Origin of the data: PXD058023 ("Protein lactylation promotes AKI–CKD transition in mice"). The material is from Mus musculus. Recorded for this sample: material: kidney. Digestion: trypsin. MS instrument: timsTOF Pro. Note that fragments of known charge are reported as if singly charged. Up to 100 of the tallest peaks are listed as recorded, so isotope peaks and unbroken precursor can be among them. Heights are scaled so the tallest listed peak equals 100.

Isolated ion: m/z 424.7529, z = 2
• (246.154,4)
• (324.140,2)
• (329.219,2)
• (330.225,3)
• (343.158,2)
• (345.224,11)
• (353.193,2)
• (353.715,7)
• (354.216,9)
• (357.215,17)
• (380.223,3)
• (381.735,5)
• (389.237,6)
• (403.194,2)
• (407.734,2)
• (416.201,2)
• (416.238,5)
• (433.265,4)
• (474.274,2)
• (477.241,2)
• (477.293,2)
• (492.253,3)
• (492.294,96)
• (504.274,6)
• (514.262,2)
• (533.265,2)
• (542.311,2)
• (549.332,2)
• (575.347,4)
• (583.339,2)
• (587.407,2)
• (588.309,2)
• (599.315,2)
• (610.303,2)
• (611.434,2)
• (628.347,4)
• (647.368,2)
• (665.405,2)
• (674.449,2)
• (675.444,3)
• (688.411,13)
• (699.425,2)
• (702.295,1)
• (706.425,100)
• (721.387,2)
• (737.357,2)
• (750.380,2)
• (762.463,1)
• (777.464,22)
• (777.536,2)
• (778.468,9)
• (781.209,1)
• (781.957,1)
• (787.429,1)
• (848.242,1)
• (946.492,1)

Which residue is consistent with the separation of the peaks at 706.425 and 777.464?
The gap comes to 71.039. The residue that fits is alanine (A), residue mass 71.037.

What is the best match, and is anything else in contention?
AAK(+86.04)FVAR
Posterior probability: 90%
Could also be: n/a

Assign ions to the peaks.
246.154 y2+
329.219 a3+
345.224 y3+
353.715 y5++
357.215 b3+
389.237 y6++
416.238 precursor-NH3++
492.294 y4+
504.274 b4+
706.425 y5+
777.464 y6+
778.468 y6+ iso1

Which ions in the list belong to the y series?
y2, y3, y4, y5 and y6.

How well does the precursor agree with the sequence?
-0.4 ppm, based on a calculated m/z of 424.7531.

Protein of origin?
Coatomer subunit beta' (Copb2, O55029), residues 62 to 68.

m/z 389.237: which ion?
It is y6++ at m/z 389.237: the last 6 residues (AKFVAR), charge 2+.